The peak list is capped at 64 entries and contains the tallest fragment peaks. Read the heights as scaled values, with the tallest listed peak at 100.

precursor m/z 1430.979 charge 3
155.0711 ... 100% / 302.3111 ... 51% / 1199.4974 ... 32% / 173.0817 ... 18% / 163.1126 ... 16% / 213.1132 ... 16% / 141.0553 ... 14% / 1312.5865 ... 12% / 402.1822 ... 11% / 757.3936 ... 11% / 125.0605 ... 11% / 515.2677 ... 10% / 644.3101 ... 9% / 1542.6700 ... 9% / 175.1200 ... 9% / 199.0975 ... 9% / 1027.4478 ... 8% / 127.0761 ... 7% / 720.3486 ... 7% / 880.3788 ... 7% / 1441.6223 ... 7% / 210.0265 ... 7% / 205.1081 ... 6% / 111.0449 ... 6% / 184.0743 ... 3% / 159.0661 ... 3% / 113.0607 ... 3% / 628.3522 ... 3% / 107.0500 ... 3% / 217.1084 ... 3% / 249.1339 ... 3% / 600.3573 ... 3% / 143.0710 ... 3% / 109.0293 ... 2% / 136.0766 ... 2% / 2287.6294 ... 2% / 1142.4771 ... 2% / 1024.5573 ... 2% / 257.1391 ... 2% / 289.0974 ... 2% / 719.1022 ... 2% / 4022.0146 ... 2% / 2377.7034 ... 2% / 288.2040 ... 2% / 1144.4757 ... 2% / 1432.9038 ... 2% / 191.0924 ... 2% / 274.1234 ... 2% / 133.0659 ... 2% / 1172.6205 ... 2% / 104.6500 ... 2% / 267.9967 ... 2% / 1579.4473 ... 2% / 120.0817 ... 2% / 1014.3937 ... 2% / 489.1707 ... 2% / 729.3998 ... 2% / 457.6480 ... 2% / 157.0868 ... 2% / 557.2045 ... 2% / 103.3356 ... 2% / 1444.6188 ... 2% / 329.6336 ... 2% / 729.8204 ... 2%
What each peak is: 175.1200 [y1], 288.2040 [y2], 720.3486 [y6], 880.3788 [y7], 1027.4478 [y8], 1142.4771 [y9], 1199.4974 [y10], 1312.5865 [y11], 1441.6223 [y12], 1542.6700 [y13], 274.1234 [b2], 402.1822 [b3], 515.2677 [b4], 628.3522 [b5], 757.3936 [b6], 1024.5573 [b9], 600.3573 [a5], 729.3998 [a6], 120.0817 [immonium F], 136.0766 [immonium Y]
Interpretation: IC[+57.0215]QLLEPLGFQC[+57.0215]TFIDDFDC[+57.0215]YLTEIGDFC[+57.0215]SC[+57.0215]ANIR
Match confidence: high, 90%
Mods: carbamidomethylation on C2, carbamidomethylation on C12, carbamidomethylation on C20, carbamidomethylation on C29 and carbamidomethylation on C31
Chemical formula: C187H280N46O60S5
Calculated monoisotopic mass: 4289.8876 Da
Explained intensity: 30%
Cleavages seen: 16 of 34
Organism: Bos taurus
Residues the ladder does not order: I1-C2, P7-G9, F10-L22, S30-N33

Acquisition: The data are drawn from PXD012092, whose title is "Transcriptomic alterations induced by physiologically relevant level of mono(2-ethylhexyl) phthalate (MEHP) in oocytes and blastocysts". The sample derives from Bos taurus. Pooled oocytes lysed in 8 M urea, reduced, alkylated, trypsin digested, desalted on Oasis HLB; nanoAcquity UPLC with a T3 HSS C18 column and a 155 min gradient; Q Exactive HF, DDA Top20. The sample: material: in vitro matured oocytes (pool of 200). Cleaved with trypsin.